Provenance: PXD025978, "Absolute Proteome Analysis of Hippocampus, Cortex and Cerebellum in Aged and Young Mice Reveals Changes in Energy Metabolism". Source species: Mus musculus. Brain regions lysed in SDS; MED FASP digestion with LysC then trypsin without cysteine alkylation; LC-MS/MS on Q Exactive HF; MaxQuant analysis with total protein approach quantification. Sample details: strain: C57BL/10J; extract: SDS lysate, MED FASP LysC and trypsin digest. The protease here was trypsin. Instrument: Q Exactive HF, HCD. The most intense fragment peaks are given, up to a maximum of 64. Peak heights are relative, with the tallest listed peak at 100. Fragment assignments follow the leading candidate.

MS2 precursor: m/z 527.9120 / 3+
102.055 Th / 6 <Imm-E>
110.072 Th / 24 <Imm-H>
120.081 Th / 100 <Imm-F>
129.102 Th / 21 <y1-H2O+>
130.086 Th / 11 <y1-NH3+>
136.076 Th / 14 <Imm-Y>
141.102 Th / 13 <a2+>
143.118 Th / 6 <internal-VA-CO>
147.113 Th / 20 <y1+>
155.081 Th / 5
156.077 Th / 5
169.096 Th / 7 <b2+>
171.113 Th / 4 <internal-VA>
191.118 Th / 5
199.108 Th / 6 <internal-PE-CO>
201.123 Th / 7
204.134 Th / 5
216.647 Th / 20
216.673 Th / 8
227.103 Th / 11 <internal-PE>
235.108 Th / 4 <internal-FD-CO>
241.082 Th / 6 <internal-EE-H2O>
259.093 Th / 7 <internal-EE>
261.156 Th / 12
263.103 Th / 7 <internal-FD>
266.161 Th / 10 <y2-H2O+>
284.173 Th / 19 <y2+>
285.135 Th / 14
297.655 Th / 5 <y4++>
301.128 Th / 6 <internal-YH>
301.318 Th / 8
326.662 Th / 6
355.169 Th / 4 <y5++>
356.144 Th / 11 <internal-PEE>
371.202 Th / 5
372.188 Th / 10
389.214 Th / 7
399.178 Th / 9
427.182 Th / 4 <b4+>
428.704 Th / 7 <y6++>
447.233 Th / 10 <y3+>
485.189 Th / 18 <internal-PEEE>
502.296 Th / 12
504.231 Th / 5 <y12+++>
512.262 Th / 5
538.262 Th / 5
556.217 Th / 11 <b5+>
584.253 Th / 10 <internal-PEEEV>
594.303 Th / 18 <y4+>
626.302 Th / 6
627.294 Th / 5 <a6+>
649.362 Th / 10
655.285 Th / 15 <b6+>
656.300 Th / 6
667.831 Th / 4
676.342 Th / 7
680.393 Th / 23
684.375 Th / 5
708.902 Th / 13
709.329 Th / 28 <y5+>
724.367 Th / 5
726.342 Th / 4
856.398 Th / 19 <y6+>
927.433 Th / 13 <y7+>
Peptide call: APEEEVAFDFYHK, very strong, 99%
PTMs: none
Elemental formula: C74H100N16O23
Calculated monoisotopic mass: 1580.7147 Da
Precursor error: -0.3 ppm
Source protein: E3 ubiquitin-protein ligase UBR1 (Ubr1, O70481)
Position in protein: 932-944
Taxon: Mus musculus